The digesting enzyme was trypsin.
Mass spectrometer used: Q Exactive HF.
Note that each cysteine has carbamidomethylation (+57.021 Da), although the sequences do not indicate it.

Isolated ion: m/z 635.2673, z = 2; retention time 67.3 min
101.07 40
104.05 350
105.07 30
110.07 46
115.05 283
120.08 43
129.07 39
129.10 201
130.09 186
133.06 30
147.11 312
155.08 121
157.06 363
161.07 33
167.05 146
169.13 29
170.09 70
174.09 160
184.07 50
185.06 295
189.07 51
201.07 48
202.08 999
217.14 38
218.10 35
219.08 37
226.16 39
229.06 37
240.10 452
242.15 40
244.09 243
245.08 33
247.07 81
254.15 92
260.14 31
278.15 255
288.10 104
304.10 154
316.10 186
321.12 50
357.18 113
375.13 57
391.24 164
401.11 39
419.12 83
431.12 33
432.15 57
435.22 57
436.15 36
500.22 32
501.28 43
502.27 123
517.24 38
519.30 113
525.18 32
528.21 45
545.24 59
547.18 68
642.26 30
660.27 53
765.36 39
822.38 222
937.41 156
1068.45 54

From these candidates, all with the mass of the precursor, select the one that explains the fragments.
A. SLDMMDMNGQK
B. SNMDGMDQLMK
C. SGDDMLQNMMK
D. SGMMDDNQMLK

B fits best.

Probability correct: 0.99
Labelled peaks:
202.08  b2
104.05  immonium M
147.11  y1
185.06  b2-NH3
278.15  y2
244.09  internal-DQ
822.38  y7
129.10  y1-H2O
316.10  b3-NH3
130.09  y1-NH3
391.24  y3
174.09  a2
937.41  y8
304.10  internal-MDG
502.27  y4-NH3
357.18  internal-DQL
519.30  y4
419.12  internal-DGMD
247.07  internal-MD
432.15  internal-GMDQ
375.13  internal-MDQ
1068.45  y9
189.07  internal-GM
184.07  b2-H2O
501.28  y4-H2O
242.15  internal-QL
101.07  immonium Q
765.36  y6
219.08  internal-MD-CO
431.12  b4-NH3
161.07  internal-GM-CO
260.14  y2-H2O